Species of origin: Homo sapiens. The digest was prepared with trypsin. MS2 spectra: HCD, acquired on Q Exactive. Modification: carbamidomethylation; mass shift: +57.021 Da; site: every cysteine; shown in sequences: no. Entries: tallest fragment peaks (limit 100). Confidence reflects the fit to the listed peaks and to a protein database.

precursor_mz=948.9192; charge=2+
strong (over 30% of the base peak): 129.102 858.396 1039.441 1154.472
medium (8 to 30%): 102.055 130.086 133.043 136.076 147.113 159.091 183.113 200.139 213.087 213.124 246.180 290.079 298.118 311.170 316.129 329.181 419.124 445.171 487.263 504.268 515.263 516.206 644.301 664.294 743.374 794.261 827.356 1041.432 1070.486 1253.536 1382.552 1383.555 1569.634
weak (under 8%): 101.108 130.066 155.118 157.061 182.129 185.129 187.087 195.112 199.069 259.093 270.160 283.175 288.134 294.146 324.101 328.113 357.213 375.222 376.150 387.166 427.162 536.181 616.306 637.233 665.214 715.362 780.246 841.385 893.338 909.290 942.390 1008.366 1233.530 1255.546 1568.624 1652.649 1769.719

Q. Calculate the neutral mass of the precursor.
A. The m/z less the proton mass (1.00728), all multiplied by 2, is 1895.824 Da.

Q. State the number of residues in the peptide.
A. Number of residues: 15.

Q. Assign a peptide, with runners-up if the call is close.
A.
#1 KAEWEVDPDYCEEVK, high, 99%

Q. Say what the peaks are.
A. a1 101.108; imm E 102.055; y1-H2O 129.102; y1-NH3 130.086; imm C(cam) 133.043; imm Y 136.076; y1 147.113; imm W 159.091; b2-H2O 182.129; b2-NH3 183.113; b2 200.139; int. DP 213.087; y2 246.180; int. EE 259.093; int. EW-CO 288.134; int. CE 290.079; int. EW-H2O 298.118; b3-H2O 311.170; int. EW 316.129; int. YC 324.101; int. DPD 328.113; b3 329.181; y3-H2O 357.213; y3 375.222; int. PDY 376.150; int. AEW 387.166; int. CEE 419.124; int. EWE-H2O 427.162; int. EWE 445.171; a4 487.263; y4 504.268; b4 515.263; int. AEWE 516.206; int. PDYC 536.181; a5 616.306; b5 644.301; y5 664.294; b6 743.374; int. PDYCEE 794.261; y6 827.356; b7-NH3 841.385; b7 858.396; y7 942.390; y8 1039.441; b9 1070.486; y9 1154.472; b10 1233.530; y10 1253.536; y11 1382.552; y11 iso1 1383.555

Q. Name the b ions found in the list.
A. b2, b3, b4, b5, b6, b7, b9 and b10.